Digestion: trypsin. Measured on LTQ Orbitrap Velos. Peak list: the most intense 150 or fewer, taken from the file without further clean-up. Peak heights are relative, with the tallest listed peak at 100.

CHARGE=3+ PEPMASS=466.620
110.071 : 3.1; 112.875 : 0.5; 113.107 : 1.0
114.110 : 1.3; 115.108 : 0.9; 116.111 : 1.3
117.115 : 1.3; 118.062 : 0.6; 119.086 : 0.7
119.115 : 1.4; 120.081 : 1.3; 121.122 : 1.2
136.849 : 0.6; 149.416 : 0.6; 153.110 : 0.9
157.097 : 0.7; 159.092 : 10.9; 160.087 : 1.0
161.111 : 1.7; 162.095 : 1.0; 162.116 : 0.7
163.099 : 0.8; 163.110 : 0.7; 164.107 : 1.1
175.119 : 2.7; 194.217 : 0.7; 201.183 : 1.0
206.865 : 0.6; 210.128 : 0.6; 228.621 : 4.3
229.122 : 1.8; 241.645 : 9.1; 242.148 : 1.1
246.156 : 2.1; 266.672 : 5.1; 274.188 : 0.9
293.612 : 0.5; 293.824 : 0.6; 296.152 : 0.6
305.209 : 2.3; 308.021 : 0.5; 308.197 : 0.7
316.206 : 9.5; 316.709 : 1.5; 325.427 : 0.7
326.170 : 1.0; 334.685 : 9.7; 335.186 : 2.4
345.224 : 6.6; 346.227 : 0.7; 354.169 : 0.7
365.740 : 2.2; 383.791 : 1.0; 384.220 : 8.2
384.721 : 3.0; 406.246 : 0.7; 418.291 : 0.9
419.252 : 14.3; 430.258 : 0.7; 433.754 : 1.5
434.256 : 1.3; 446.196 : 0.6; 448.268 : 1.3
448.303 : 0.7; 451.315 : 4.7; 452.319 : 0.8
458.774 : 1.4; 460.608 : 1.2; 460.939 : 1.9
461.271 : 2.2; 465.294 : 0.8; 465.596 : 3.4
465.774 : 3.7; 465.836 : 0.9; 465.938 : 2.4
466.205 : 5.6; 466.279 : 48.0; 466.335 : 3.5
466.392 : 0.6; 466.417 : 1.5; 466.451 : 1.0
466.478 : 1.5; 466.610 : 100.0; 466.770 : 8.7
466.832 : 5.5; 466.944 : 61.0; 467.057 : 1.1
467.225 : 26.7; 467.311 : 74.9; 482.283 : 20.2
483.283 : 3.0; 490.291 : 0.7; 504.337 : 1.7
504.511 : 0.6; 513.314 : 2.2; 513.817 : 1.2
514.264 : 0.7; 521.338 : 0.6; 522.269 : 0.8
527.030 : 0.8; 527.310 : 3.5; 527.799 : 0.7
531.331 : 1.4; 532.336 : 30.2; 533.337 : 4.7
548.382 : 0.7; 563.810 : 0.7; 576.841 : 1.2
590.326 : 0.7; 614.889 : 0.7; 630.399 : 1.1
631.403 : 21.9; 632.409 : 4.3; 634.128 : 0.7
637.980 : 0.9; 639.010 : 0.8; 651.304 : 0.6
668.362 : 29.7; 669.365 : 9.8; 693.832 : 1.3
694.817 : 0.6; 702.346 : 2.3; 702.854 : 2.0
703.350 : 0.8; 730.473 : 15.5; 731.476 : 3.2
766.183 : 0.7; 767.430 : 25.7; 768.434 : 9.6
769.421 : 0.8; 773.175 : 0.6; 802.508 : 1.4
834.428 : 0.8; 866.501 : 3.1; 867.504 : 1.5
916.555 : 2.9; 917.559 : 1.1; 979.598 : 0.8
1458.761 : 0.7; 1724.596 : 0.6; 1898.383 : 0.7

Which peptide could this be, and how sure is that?
(+304.21)-NLVVWHVAR
ID confidence: very likely, 90%

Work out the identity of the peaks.
y1 (175.12); y2 (246.16); y3 (345.22); y4 (482.28); y4^2+ (241.65); y5 (668.36); y5^2+ (334.69); y6 (767.43); y6^2+ (384.22); y7 (866.50); y7^2+ (433.75); y8^2+ (490.29); b1 (419.25); b2 (532.34); b3 (631.40); b4 (730.47); b5 (916.56); b6^2+ (527.31); b7^2+ (576.84); y5-NH3^2+ (326.17); a2 (504.34); p-H2O^3+ (460.61); p-NH3^3+ (460.94); immonium H (110.07); immonium W (159.09); tag reporter (113.11); tag reporter (114.11); tag reporter (115.11); tag reporter (116.11); tag reporter (117.12); tag reporter (119.12); tag reporter (121.12); y4^2+ isotope (242.15); y5^2+ isotope (335.19); y3 isotope (346.23); y6^2+ isotope (384.72); y7^2+ isotope (434.26); p-NH3^3+ isotope (461.27); y4 isotope (483.28); b2 isotope (533.34); b3 isotope (632.41); y5 isotope (669.37); b4 isotope (731.48); y6 isotope (768.43); y7 isotope (867.50); b5 isotope (917.56)

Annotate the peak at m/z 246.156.
The ion observed at m/z 246.156 is y2. It represents the last 2 residues (AR), charge 1+.